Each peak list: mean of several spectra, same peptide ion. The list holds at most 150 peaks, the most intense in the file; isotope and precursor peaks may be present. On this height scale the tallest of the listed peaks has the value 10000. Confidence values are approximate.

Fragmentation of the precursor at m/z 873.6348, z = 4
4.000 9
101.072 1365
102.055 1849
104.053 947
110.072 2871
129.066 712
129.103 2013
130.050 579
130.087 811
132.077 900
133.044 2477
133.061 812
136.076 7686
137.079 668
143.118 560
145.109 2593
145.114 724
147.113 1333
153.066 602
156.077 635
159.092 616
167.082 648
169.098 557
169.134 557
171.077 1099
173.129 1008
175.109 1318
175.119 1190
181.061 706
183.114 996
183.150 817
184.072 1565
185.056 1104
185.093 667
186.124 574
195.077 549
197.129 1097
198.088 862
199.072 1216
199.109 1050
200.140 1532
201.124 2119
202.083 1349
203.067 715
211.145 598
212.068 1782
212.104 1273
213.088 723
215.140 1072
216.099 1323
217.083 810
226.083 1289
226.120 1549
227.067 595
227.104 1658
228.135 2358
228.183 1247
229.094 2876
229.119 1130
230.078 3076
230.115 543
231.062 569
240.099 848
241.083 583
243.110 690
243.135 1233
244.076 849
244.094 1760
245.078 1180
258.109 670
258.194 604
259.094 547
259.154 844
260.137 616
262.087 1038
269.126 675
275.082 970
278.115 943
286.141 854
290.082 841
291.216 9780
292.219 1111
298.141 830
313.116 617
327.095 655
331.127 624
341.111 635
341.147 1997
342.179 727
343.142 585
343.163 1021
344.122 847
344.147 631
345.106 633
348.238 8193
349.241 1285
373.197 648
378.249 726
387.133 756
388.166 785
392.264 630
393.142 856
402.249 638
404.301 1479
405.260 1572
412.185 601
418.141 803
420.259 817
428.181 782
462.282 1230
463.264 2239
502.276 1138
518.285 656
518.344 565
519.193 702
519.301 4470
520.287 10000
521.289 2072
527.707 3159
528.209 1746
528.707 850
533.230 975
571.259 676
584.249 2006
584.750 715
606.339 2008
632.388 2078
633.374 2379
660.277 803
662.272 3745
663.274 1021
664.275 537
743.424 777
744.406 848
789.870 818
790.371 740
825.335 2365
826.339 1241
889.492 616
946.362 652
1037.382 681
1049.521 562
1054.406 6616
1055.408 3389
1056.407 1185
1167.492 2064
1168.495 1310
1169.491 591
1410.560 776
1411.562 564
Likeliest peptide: (itraq4)-NNC(cam)EYNDLC(cam)TVLNC(cam)PENSTC(cam)EQIGNGK(itraq4) [90%]
Mods: an iTRAQ 4-plex tag on the N-terminus, carbamidomethylation on C3, carbamidomethylation on C9, carbamidomethylation on C14, carbamidomethylation on C20 and an iTRAQ 4-plex tag on K27
Formula: C134[13C]6H223N41[15N]2O53S4
Calculated monoisotopic mass: 3490.5101 Da
Bonds covered: 14 of 26
Species: Plasmodium falciparum
Interpreted peaks: 291.216 (y(1) +K(itraq4)), 348.238 (y(2) +G), 462.282 (y(3) +N), 519.301 (y(4) +G), 632.388 (y(5) +I), 889.492 (y(7) +EQ), 1049.521 (y(8) +C(cam)), 259.154 (b(1) +(itraq4)-N), 373.197 (b(2) +N), 533.230 (b(3) +C(cam)), 662.272 (b(4) +E), 825.335 (b(5) +Y), 1054.406 (b(7) +ND), 1167.492 (b(8) +L), 502.276 (y(4)-NH3), 743.424 (y(6)-NH3), 1037.382 (b(7)-NH3), 1410.560 (b(10)-H2O), 229.094 (internal-GNG), 313.116 (internal-ENS-H2O), 331.127 (internal-ENS), 341.147 (internal-PEN), 342.179 (internal-IGNG), 343.163 (internal-NDL), 387.133 (internal-C(cam)PE), 388.166 (internal-LNC(cam)), 393.142 (internal-YND), 418.141 (internal-C(cam)EQ), 428.181 (internal-PENS), 519.193 (internal-TC(cam)EQ), 101.072 (imm(Q)), 102.055 (imm(E)), 133.044 (imm(C(cam))), 136.076 (imm(Y)), 145.109 (tag ion), 137.079 (imm(Y) isotope), 292.219 (y(1) isotope), 349.241 (y(2) isotope), 663.274 (b(4) isotope), 664.275 (b(4) 2nd isotope), 826.339 (b(5) isotope), 1055.408 (b(7) isotope), 1056.407 (b(7) 2nd isotope), 1168.495 (b(8) isotope), 1169.491 (b(8) 2nd isotope), 1411.562 (b(10)-H2O isotope)

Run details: The sample comes from Plasmodium falciparum. The technique used to fragment the peptides was HCD.